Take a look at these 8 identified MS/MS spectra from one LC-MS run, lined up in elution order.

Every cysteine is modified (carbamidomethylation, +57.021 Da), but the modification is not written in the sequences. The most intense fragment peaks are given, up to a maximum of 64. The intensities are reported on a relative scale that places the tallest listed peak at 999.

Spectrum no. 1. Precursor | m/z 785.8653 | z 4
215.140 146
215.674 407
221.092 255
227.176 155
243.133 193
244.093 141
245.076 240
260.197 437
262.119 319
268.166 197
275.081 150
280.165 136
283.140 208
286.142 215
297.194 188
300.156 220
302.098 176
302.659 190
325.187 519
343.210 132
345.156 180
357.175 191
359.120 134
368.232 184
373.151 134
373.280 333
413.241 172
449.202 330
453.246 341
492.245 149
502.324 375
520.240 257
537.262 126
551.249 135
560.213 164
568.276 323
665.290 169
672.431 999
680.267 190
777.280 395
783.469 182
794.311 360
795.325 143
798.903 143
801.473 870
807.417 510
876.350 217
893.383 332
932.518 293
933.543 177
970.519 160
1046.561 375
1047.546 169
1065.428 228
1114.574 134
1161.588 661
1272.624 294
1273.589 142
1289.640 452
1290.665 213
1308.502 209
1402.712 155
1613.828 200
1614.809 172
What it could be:
1. YGLDACNVGDEGGFAPNIQDNMEGLELLK with an M+1 precursor, near certain, 99%
Formula: C134H207N35O48S2; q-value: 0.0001; Protein: Enolase (EmuJ_000514200, A0A068Y6F2)
Labelled peaks:
215.140	int LE-CO
221.092	b(2)
227.176	int LL
243.133	int LE
244.093	int QD
245.076	int DE
260.197	y(2)
262.119	int GGF
275.081	int CN
283.140	int APN
286.142	int GLD
300.156	int LDA
302.098	int GDE
325.187	int PNI
357.175	int IQD
359.120	int GDEG
373.280	y(3)
413.241	int GLEL
449.202	b(4)
453.246	int PNIQ
492.245	a(5)
502.324	y(4)
520.240	b(5)
568.276	int PNIQD
672.431	y(6)
680.267	b(6)
777.280	b(7)-NH3
783.469	y(7)-H2O
794.311	b(7)
798.903	y(14)-NH3(2+)
801.473	y(7)
807.417	y(14)(2+)
876.350	b(8)-NH3
893.383	b(8)
932.518	y(8)
1046.561	y(9)
1065.428	b(10)
1161.588	y(10)
1272.624	y(11)-NH3
1289.640	y(11)
1308.502	b(13)
1402.712	y(12)
1613.828	y(14)

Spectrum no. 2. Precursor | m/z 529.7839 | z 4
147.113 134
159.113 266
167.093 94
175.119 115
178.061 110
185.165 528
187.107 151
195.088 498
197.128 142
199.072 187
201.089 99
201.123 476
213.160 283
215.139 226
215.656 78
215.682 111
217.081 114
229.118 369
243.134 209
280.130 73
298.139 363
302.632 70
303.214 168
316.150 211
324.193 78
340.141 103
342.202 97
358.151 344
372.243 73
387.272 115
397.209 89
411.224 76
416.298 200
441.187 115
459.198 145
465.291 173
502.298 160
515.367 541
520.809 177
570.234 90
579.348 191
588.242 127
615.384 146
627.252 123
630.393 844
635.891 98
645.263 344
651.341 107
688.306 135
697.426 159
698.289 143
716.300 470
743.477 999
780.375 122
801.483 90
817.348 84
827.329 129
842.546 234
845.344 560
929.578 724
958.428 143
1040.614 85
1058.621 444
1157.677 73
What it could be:
1. GHYTEGAELVESVLDVIRK with an M+1 precursor, near certain, 99%
Formula: C93H151N25O31; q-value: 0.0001
Labelled peaks:
147.113	y(1)
159.113	int SV-CO
167.093	a(2)
185.165	int LV-CO
187.107	int SV
195.088	b(2)
199.072	int ES-H2O
201.089	int AE
201.123	int VE-CO
213.160	int LV
215.139	int EL-CO
217.081	int ES
229.118	int VE
243.134	int EL
298.139	int VES-H2O
303.214	y(2)
316.150	int VES
324.193	int ELV-H2O
340.141	b(3)-H2O
342.202	int ELV
358.151	b(3)
372.243	y(6)(2+)
416.298	y(3)
441.187	b(4)-H2O
459.198	b(4)
465.291	y(8)(2+)
515.367	y(4)
520.809	y(9)-H2O(2+)
570.234	b(5)-H2O
579.348	y(10)(2+)
588.242	b(5)
627.252	b(6)-H2O
630.393	y(5)
635.891	y(11)(2+)
645.263	b(6)
688.306	a(7)
698.289	b(7)-H2O
716.300	b(7)
743.477	y(6)
817.348	a(8)
827.329	b(8)-H2O
842.546	y(7)
845.344	b(8)
929.578	y(8)
958.428	b(9)
1040.614	y(9)-H2O
1058.621	y(9)

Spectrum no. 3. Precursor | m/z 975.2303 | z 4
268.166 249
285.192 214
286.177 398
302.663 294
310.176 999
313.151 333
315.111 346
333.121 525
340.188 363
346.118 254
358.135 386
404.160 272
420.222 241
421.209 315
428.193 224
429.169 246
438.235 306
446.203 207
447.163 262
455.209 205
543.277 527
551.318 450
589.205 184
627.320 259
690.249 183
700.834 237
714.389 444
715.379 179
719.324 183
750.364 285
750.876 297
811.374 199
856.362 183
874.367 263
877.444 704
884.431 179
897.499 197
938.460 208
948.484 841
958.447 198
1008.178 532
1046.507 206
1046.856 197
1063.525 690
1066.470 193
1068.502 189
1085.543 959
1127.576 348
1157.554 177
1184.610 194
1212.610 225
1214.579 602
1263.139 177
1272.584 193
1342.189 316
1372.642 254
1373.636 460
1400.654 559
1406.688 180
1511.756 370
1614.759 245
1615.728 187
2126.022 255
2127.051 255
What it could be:
1. IATCANQDPLEGTTGLKPLMGIDVWEHAYYLQYK with an M+2 precursor, near certain, 98%
Formula: C176H267N43O53S2; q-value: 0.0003; Protein: Superoxide dismutase (A0A068Y602)
Labelled peaks:
268.166	b(3)-H2O
286.177	b(3)
310.176	y(2)
315.111	int ATC-H2O
333.121	int ATC
340.188	int PLE
346.118	int CAN
358.135	int NQD
404.160	int ATCA
420.222	y(3)-H2O
421.209	y(3)-NH3
428.193	b(4)-H2O
429.169	int ANQD
438.235	y(3)
446.203	b(4)
447.163	int TCAN
455.209	int DPLE
543.277	y(8)(2+)
551.318	y(4)
627.320	int PLMGID
700.834	y(10)(2+)
714.389	y(5)
750.364	y(11)(2+)
856.362	b(8)-H2O
874.367	b(8)
877.444	y(6)
884.431	y(14)-NH3(2+)
948.484	y(7)
958.447	y(15)(2+)
1008.178	y(26)(3+)
1046.507	y(27)(3+)
1063.525	y(17)(2+)
1068.502	y(8)-NH3
1085.543	y(8)
1127.576	y(18)(2+)
1212.610	y(20)(2+)
1214.579	y(9)
1263.139	y(21)(2+)
1342.189	y(23)(2+)
1400.654	y(10)
1406.688	y(24)(2+)
1511.756	y(26)(2+)
1614.759	y(12)
2126.022	y(17)

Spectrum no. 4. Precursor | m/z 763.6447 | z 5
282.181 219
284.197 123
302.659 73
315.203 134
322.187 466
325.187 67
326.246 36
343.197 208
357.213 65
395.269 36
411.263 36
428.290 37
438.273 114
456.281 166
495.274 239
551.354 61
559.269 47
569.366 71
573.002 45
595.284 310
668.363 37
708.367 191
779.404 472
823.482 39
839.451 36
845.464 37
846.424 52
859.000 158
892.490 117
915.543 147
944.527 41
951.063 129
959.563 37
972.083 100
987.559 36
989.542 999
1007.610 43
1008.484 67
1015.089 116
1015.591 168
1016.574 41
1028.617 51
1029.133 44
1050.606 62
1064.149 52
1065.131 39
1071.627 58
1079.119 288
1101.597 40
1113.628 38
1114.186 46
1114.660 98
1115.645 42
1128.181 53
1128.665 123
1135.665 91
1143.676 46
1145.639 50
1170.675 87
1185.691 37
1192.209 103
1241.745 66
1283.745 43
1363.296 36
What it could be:
1. TAAVLLPTTTLLLHHRPPPAIAIAQAGVPIALGTDFR with an M+1 precursor, very likely, 90%
Formula: C176H290N48O46; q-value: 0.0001; Protein: Probable imidazolonepropionase (EmuJ_001045500, A0A068YKP8)
Labelled peaks:
282.181	int PAI
284.197	int AVL
315.203	a(4)
322.187	y(2)
325.187	b(4)-H2O
326.246	int VLL
343.197	b(4)
438.273	b(5)-H2O
456.281	b(5)
495.274	y(9)(2+)
551.354	b(6)-H2O
569.366	b(6)
595.284	y(5)
708.367	y(6)
779.404	y(7)
892.490	y(8)
989.542	y(9)
1015.591	b(19)(2+)
1145.639	y(11)
1363.296	b(27)(2+)

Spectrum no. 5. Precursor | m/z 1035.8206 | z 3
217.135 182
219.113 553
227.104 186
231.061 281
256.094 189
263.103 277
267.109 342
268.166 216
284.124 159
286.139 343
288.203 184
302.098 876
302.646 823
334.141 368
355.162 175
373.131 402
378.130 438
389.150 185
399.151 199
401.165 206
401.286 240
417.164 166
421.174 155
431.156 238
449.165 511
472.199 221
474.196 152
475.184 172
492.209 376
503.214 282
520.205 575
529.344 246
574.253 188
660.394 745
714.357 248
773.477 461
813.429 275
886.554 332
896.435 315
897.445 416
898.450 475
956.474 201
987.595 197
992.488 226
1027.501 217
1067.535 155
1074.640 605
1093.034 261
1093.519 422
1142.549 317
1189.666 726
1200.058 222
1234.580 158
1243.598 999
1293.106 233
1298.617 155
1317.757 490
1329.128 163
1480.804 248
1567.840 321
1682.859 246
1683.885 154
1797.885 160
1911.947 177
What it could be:
1. AFDDAVSDVDSANDDSYKDSTLIMQLLR with an M+1 precursor, near certain, 99%
Formula: C131H206N34O51S; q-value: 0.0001; Protein: 14-3-3 protein zeta:delta (EmuJ_001060100, A0A068YL65)
Labelled peaks:
219.113	b(2)
231.061	int DD
263.103	int FD
286.139	int DAV
288.203	y(2)
302.098	int DDA
334.141	b(3)
378.130	int FDD
401.165	int DDAV
401.286	y(3)
417.164	int SDVD
421.174	a(4)
431.156	b(4)-H2O
449.165	b(4)
492.209	a(5)
520.205	b(5)
529.344	y(4)
660.394	y(5)
773.477	y(6)
886.554	y(7)
956.474	y(16)(2+)
987.595	y(8)
1074.640	y(9)
1093.034	y(19)(2+)
1142.549	y(20)(2+)
1189.666	y(10)
1200.058	y(21)(2+)
1234.580	y(22)-H2O(2+)
1243.598	y(22)(2+)
1293.106	y(23)(2+)
1317.757	y(11)
1480.804	y(12)
1567.840	y(13)
1682.859	y(14)
1797.885	y(15)
1911.947	y(16)

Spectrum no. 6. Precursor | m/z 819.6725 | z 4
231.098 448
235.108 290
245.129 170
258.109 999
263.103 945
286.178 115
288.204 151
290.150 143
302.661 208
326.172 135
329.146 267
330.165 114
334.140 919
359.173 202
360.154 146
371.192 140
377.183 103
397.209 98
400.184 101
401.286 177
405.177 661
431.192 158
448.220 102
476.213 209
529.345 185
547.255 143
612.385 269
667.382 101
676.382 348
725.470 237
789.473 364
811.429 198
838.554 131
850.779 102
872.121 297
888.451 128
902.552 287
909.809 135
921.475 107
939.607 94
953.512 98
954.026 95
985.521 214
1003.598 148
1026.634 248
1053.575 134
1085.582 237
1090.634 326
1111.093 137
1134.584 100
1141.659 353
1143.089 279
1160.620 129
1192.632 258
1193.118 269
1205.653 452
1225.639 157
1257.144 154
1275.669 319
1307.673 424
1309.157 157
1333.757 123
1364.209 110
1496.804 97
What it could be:
1. AAFDAAITEVDSIKDETYKDSTLIM(ox)QLLR with an M+2 precursor, near certain, 99%
Formula: C143H233N35O50S; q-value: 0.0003
Labelled peaks:
231.098	int TE
235.108	int FD-CO
258.109	int DAA
263.103	int FD
286.178	int AIT
288.204	y(2)
290.150	b(3)
330.165	int TEV
334.140	int AFD
371.192	int DAAI
377.183	a(4)
401.286	y(3)
405.177	b(4)
448.220	a(5)
476.213	b(5)
529.345	y(4)
547.255	b(6)
612.385	y(5)-CH4SO
667.382	y(11)(2+)
676.382	y(5)
725.470	y(6)-CH4SO
789.473	y(6)
838.554	y(7)-CH4SO
872.121	y(22)(3+)
902.552	y(7)
909.809	y(23)(3+)
921.475	y(15)(2+)
939.607	y(8)-CH4SO
985.521	y(16)(2+)
1003.598	y(8)
1026.634	y(9)-CH4SO
1053.575	y(18)-CH4SO(2+)
1085.582	y(18)(2+)
1090.634	y(9)
1111.093	y(19)-CH4SO(2+)
1134.584	y(19)-NH3(2+)
1141.659	y(10)-CH4SO
1143.089	y(19)(2+)
1160.620	y(20)-CH4SO(2+)
1192.632	y(20)(2+)
1205.653	y(10)
1257.144	y(21)(2+)
1275.669	y(22)-CH4SO(2+)
1307.673	y(22)(2+)
1333.757	y(11)
1364.209	y(23)(2+)
1496.804	y(12)

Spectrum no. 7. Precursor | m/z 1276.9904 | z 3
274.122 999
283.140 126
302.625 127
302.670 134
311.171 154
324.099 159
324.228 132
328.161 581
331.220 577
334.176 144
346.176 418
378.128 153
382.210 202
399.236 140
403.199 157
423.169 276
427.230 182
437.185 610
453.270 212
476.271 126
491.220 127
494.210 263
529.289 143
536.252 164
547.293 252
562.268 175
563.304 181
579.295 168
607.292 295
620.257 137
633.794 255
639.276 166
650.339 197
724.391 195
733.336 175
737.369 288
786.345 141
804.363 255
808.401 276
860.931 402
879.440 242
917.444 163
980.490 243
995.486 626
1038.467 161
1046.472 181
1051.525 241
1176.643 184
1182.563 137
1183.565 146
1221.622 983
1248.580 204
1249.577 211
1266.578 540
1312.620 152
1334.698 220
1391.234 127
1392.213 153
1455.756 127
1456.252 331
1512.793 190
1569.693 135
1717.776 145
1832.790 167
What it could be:
1. AGQAVDDFIEILIPLLEPGDIIIDGGNSAFADTDRR with an M+2 precursor, very likely, 90%
Formula: C169H268N44O57; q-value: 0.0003; Protein: 6-phosphogluconate dehydrogenase, decarboxylating (EmuJ_000846400, A0A068Y8L0)
Labelled peaks:
324.228	int LIP
328.161	b(4)
331.220	y(2)
378.128	int DDF
399.236	a(5)
427.230	b(5)
453.270	int PLLE
529.289	y(4)-H2O
547.293	y(4)
633.794	y(12)(2+)
639.276	b(7)-H2O
786.345	b(8)-H2O
804.363	b(8)
860.931	y(16)(2+)
917.444	b(9)
995.486	y(19)(2+)
1046.472	b(10)
1221.622	y(23)(2+)
1248.580	y(12)-H2O
1249.577	y(12)-H2O isotope
1266.578	y(12)
1334.698	y(25)(2+)
1391.234	y(26)(2+)
1455.756	y(27)(2+)
1456.252	y(27)(2+) isotope

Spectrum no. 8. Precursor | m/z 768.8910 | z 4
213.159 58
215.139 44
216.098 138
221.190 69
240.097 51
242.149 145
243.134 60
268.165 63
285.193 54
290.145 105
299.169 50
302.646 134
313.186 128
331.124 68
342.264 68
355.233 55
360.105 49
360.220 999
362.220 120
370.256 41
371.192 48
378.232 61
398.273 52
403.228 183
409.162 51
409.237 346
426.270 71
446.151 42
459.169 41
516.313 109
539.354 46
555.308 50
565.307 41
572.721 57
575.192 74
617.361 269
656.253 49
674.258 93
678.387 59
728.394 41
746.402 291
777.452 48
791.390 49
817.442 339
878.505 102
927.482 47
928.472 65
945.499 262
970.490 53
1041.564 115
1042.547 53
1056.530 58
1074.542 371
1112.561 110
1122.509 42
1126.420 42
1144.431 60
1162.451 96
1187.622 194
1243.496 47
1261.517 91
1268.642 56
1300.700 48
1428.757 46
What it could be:
1. SQDDEVGDGTTGVVVLAGALLEQAETLLDR with an M+1 precursor, near certain, 99%
Formula: C129H215N35O51; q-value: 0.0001; Protein: T-complex protein 1 subunit epsilon (EmuJ_000717700, A0A068Y534)
Labelled peaks:
213.159	int VL
215.139	int TL
216.098	b(2)
242.149	int LAG
243.134	int LE
290.145	y(2)
313.186	int LAGA
331.124	b(3)
355.233	int GVVV
360.105	int DDE
371.192	int LEQ
403.228	y(3)
446.151	b(4)
459.169	int DDEV
516.313	y(4)
575.192	b(5)
617.361	y(5)
656.253	b(6)-H2O
674.258	b(6)
728.394	y(6)-H2O
746.402	y(6)
817.442	y(7)
927.482	y(8)-H2O
928.472	y(8)-NH3
945.499	y(8)
1056.530	y(9)-H2O
1074.542	y(9)
1144.431	b(12)-H2O
1162.451	b(12)
1187.622	y(10)
1243.496	b(13)-H2O
1261.517	b(13)
1300.700	y(11)
1428.757	y(13)

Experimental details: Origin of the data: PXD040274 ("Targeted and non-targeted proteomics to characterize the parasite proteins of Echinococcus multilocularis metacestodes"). Organism of origin: Echinococcus multilocularis. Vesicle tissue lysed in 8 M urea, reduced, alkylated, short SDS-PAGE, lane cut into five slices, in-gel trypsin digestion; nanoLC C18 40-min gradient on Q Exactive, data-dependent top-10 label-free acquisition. The sample: material: metacestode vesicle tissue; method: nanoLC C18, Q Exactive, data-dependent label-free. Cleaved with trypsin. Which fragmentation method? HCD.